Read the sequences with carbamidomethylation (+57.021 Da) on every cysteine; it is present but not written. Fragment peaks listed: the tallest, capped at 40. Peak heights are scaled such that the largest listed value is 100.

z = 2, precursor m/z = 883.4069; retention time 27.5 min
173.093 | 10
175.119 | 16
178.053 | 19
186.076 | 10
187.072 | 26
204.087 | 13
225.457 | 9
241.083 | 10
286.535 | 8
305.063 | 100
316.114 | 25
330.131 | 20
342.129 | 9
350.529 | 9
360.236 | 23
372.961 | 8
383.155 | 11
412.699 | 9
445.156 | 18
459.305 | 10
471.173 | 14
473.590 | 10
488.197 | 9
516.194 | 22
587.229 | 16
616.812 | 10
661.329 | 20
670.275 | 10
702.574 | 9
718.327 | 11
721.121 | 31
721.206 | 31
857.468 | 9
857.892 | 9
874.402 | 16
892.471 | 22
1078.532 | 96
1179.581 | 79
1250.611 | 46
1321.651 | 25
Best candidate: DAEEAATGECTATVGKR, probability 99%
Modifications: only the fixed ones
Monoisotopic mass: 1764.7948 Da
Error: +2.5 ppm
Matched intensity: 61%
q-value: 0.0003
Measured neutral mass: 1764.799 Da
Order not shown by the fragments: D1-A2, G8-E9, C10-T13, G15-K16
Ion assignments:
int. AT: 173.09
y1: 175.12
b2: 187.07
b3: 316.11
int. AEE: 330.13
y3: 360.24
b4: 445.16
y4: 459.31
a5: 488.20
b5: 516.19
b6: 587.23
y12-H2O++: 616.81
y13++: 661.33
b7-H2O: 670.28
prec-H2O++: 874.40
y8: 892.47
y10: 1078.53
y11: 1179.58
y12: 1250.61
y13: 1321.65

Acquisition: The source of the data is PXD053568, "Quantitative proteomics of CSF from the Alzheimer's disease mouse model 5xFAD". The biological source of the sample is Mus musculus. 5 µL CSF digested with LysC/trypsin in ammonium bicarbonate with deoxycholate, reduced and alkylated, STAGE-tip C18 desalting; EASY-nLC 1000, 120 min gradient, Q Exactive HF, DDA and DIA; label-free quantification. Digestion of the proteins employed trypsin. For these measurements the instrument was Q Exactive HF and fragmentation was done by HCD.